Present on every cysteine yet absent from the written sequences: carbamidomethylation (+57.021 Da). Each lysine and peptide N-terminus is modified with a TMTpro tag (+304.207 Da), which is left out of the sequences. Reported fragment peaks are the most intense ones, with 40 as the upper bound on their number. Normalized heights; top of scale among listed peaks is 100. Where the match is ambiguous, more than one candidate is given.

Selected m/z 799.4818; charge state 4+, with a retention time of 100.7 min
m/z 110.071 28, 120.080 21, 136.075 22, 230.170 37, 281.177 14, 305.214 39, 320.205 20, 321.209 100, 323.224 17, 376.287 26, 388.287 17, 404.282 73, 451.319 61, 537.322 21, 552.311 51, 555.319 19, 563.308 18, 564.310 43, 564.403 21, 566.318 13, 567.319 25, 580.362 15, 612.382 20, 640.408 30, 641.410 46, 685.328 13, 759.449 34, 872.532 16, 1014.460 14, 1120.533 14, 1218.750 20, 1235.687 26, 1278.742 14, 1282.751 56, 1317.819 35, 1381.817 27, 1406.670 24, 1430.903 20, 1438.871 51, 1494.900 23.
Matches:
1) MKPLM[+15.9949]GVIYVPLTDKEK 0.45
2) M[+15.9949]KPLMGVIYVPLTDKEK 0.45
From protein: Protein-L-isoaspartate(D-aspartate) O-methyltransferase (Pcmt1, P23506); Precursor neutral mass: 3193.898 Da
Assigned peaks (best match): y1 = 451.319, y2 = 580.362, y7 = 1438.871, b6 = 1282.751, b7 = 1381.817, b8 = 1494.900, b6-CH4SO = 1218.750, b7-CH4SO = 1317.819, b8-CH4SO = 1430.903, Y immonium = 136.075, intact tag = 305.214

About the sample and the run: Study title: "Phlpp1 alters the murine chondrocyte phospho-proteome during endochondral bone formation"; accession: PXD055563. Organism: Mus musculus. Sample details: material: chondrocytes; extract: total protein (unenriched); fraction: 12. Digested with trypsin. Data were collected on Orbitrap Fusion Lumos.